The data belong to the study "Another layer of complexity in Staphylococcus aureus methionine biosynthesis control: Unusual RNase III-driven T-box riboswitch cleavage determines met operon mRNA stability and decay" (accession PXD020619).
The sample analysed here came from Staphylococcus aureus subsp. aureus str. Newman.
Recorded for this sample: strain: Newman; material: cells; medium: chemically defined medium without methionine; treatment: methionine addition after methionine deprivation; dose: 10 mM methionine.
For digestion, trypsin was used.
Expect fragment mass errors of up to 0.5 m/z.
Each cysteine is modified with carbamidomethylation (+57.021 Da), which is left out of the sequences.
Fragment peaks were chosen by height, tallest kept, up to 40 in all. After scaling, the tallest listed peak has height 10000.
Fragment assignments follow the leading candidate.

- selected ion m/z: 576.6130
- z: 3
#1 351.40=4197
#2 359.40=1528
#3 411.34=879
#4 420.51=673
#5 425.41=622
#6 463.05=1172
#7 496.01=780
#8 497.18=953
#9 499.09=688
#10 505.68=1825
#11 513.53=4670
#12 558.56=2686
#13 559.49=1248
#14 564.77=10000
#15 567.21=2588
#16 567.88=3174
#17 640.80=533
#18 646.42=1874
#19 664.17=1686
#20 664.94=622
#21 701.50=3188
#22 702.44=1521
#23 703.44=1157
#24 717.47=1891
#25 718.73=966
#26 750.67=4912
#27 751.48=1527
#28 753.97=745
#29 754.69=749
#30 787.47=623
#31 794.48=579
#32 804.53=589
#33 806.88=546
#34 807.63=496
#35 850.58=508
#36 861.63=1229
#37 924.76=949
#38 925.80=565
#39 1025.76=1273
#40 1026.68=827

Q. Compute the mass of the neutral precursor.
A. Taking the proton mass 1.00728 off the m/z and then multiplying by 3 gives 1726.817 Da.

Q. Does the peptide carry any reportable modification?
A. Yes, it is modified: a heavy SILAC label on K3 and a heavy SILAC label on K14.

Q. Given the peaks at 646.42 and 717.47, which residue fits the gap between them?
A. That is a gap of 71.05, so it matches alanine (A) (residue mass 71.04).

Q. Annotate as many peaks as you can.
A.
mz,ion
646.42,y(5)
717.47,y(6) +A
359.40,y(6)++
804.53,y(7) +S
861.63,y(8) +G
924.76,b(7)
463.05,b(7)++
496.01,y(9)-H2O++
411.34,b(3)-NH3
850.58,b(6)-NH3
925.80,b(7) isotope

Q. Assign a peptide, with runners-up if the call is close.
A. QYK[+8.0142]EYFGSASEFQK[+8.0142] (confidence 0.99)

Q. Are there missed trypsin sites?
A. Missed sites: 0.

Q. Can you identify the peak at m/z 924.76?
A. Ion b(7) is the peak at m/z 924.76: the first 7 residues (QYKEYFG), charge 1+.

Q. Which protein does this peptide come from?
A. GMP reductase (guaC, A6QGN9), residues 249 to 262.

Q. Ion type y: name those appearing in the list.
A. y5, y6, y7 and y8.